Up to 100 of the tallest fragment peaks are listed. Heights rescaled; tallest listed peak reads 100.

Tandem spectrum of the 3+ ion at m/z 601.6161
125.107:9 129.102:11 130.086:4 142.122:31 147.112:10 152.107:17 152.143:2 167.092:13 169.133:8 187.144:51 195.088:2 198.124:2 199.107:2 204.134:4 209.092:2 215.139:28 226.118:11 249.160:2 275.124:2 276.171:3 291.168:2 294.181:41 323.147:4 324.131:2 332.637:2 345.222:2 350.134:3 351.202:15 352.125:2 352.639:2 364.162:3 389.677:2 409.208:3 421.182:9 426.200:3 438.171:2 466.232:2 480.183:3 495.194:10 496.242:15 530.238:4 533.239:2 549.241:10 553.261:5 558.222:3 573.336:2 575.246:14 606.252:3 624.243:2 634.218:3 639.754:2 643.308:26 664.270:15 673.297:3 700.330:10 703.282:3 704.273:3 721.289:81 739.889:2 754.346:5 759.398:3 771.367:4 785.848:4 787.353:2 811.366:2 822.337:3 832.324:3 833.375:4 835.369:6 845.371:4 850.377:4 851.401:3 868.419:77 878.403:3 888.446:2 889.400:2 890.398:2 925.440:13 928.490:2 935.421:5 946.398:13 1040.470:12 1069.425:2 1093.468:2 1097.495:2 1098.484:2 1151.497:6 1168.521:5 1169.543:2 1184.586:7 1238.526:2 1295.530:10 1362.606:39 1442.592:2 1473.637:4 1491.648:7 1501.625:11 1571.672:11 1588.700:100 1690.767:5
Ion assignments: [(147.112, "y1 +K"), (294.181, "y2 +F"), (409.208, "y3 +D"), (496.242, "y4 +S"), (643.308, "y5 +F"), (771.367, "y6 +Q"), (868.419, "y7 +P"), (1040.470, "y9 +GD"), (1168.521, "y10 +Q"), (1362.606, "y11 +H(+57.02)"), (1491.648, "y12 +E"), (1588.700, "y13 +P"), (530.238, "y13³⁺"), (845.371, "y14²⁺ +T"), (215.139, "b2 +LT"), (935.421, "b8"), (129.102, "y1-H2O"), (130.086, "y1-NH3"), (276.171, "y2-H2O"), (754.346, "y6-NH3"), (851.401, "y7-NH3"), (426.200, "y7-NH3²⁺"), (1151.497, "y10-NH3"), (673.297, "y11-NH3²⁺"), (1473.637, "y12-H2O"), (1571.672, "y13-NH3"), (785.848, "y13-H2O²⁺"), (187.144, "a2"), (198.124, "int(PQ-CO)"), (199.107, "int(TP)"), (226.118, "int(PQ)"), (323.147, "int(H(+57.02)Q)"), (324.131, "int(EH(+57.02))"), (350.134, "int(FSD)"), (421.182, "int(PEH(+57.02))"), (495.194, "int(H(+57.02)QGD)"), (549.241, "int(PEH(+57.02)Q)"), (575.246, "int(PQFSD)"), (721.289, "int(PEH(+57.02)QGD)")]
Candidates:
1. LTPEH(+57.02)QGDPQFSDFK: 50%
2. LTPE(+57.02)HQGDPQFSDFK: 25%
The site of the modification is ambiguous.
Observed mass: 1801.826 Da

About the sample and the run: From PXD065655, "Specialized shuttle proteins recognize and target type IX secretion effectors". Organism of origin: Flavobacterium johnsoniae. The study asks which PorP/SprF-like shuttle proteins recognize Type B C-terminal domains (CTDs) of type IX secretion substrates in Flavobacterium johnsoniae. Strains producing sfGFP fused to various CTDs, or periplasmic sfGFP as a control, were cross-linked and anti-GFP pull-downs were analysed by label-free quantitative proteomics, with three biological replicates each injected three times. For digestion, trypsin was used. MS/MS acquired on Q Exactive Plus. Fragment peaks have been charge-reduced to 1+ wherever their charge could be determined.